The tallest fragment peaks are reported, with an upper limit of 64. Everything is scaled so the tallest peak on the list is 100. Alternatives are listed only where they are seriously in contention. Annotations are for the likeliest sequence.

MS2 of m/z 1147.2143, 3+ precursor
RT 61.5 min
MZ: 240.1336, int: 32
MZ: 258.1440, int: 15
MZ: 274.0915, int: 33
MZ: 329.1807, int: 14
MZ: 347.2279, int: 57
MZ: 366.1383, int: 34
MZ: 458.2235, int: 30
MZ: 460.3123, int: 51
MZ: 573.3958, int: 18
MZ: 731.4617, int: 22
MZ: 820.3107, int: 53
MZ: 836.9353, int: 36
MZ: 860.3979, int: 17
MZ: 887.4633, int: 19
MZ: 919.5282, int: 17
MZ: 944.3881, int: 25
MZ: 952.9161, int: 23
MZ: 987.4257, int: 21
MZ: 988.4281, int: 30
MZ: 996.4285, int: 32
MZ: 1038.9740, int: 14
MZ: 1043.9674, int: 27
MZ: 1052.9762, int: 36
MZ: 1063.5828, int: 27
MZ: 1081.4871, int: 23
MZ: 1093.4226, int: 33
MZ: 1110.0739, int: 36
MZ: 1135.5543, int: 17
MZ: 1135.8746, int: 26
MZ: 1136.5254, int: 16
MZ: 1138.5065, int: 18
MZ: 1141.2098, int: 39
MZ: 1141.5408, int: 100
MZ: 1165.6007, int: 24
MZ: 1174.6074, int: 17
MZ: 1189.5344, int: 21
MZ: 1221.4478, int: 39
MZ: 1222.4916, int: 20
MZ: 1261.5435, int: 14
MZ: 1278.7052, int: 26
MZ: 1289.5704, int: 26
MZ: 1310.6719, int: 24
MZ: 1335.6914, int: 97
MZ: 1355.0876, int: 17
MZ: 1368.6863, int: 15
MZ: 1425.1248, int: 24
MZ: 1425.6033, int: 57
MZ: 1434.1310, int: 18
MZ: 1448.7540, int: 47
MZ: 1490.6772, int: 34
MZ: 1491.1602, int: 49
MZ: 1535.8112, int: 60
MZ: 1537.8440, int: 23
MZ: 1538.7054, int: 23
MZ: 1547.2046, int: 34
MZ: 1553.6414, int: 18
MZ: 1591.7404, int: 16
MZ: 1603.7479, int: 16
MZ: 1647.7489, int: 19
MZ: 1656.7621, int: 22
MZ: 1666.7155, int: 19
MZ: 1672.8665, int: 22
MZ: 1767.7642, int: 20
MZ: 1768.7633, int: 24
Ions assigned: {"347.2279": "y3", "460.3123": "y4", "573.3958": "y5", "731.4617": "y7", "919.5282": "y9", "1063.5828": "y11", "1335.6914": "y15", "1535.8112": "y17", "1672.8665": "y18", "836.9353": "y18^2", "887.4633": "y19^2", "1110.0739": "y23^2", "1310.6719": "y26^2", "1591.7404": "y31^2", "258.1440": "b2", "329.1807": "b3", "458.2235": "b4", "820.3107": "b7", "1093.4226": "b9", "1553.6414": "b13", "1666.7155": "b14", "1767.7642": "b15", "952.9161": "b16^2", "996.4285": "b17^2", "1052.9762": "b18^2", "1081.4871": "b19^2", "1138.5065": "b21^2", "1289.5704": "b25^2", "1355.0876": "b26^2", "1434.1310": "b28^2", "1490.6772": "b29^2", "1547.2046": "b30^2", "1603.7479": "b31^2", "1165.6007": "y24-17^2", "1647.7489": "y32-17^2", "240.1336": "b2-18", "944.3881": "b16-17^2", "987.4257": "b17-18^2", "1043.9674": "b18-18^2", "1425.1248": "b28-18^2", "1538.7054": "b30-17^2", "1141.2098": "p-18^3", "1141.5408": "p-17^3", "1768.7633": "b15+i"}
Sequences that fit:
* KEAESC(cam)DC(cam)LQGFQLTHSLGGGTGSGMGTLLLSK, probability 50%
* KEAESC(cam)DC(cam)LQGFQLTHSLGGGTGSGMGTLLISK, probability 50%
Mass alone cannot separate the I and L versions.
Neutral mass: 3438.621 Da

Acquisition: Sample from Homo sapiens. The protein sample was treated with trypsin for digestion. Precursor fragmentation: HCD.